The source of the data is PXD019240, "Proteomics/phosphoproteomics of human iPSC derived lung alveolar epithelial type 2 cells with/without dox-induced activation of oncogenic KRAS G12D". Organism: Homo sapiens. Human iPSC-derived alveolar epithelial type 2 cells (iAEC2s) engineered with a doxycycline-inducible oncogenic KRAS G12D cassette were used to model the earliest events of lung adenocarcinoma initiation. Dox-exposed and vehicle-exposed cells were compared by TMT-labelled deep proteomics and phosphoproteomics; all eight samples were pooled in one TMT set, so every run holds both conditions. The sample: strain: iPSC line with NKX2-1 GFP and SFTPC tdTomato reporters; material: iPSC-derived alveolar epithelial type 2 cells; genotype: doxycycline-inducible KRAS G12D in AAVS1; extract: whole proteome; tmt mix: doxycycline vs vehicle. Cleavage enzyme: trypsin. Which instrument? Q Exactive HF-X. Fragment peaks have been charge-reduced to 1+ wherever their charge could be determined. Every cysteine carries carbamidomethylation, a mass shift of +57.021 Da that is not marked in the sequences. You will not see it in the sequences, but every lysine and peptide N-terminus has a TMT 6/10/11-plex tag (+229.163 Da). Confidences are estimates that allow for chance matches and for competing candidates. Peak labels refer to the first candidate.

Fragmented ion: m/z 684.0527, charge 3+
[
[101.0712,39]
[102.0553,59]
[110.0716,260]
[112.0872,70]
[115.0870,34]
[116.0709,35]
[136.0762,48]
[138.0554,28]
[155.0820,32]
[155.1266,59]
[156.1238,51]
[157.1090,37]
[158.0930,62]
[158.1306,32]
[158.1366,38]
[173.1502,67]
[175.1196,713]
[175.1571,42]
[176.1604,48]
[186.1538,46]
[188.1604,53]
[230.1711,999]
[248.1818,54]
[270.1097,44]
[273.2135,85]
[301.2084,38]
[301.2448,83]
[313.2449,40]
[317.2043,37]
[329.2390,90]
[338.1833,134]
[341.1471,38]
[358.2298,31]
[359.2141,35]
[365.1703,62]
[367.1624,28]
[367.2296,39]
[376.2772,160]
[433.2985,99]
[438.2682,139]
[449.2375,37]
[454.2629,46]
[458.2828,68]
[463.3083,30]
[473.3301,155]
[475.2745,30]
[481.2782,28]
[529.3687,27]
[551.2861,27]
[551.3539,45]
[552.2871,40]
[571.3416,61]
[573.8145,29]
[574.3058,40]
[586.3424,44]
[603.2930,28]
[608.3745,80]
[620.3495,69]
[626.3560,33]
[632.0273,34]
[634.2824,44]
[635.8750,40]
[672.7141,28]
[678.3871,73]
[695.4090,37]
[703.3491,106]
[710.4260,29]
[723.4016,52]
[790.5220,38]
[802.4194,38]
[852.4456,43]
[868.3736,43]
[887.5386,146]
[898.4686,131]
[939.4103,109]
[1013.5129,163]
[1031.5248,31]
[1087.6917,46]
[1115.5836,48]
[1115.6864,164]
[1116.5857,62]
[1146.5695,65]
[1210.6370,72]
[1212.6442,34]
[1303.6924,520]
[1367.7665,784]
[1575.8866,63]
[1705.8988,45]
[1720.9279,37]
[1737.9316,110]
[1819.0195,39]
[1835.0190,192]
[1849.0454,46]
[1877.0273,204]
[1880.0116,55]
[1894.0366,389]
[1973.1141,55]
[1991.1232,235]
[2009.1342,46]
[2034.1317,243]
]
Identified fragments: 101.0712 imm(Q), 102.0553 imm(E), 112.0872 imm(R-NH3), 157.1090 y1-H2O, 158.0930 y1-NH3, 175.1196 y1, 230.1711 intact tag, 301.2448 a1, 329.2390 b1, 458.2828 b2, 475.2745 y4, 586.3424 b3, 1087.6917 a6, 1115.6864 b6, 1575.8866 b10
Peptide: VEQATKPSFESGRR
Confidence: 90%
Chemical formula: C83[13C]8H150N24[15N]2O27 | Precursor mass error: -0.5 ppm | Bond coverage: 6 of 13 | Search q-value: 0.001 | Precursor neutral mass: 2049.136 Da